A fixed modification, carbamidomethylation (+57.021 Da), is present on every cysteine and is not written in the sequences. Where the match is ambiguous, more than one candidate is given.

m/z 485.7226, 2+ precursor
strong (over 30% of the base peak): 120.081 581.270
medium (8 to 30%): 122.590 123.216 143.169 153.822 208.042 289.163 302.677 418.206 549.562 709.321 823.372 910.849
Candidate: FNQYENR
How sure: 0.99
PTMs: none
Formula: C42H59N13O14
Matched intensity: 62%
Bonds covered: 4 of 6
Protein's organism: Trichoplusia ni
Precursor neutral mass: 969.431 Da
Labelled peaks:
289.163: y2
418.206: y3
581.270: y4
823.372: y6
120.081: imm. F

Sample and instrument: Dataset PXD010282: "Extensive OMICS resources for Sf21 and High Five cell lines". The study covers Spodoptera frugiperda and Trichoplusia ni. Protease for the digest: trypsin. The software merged each recognised isotope cluster into one peak at charge 1.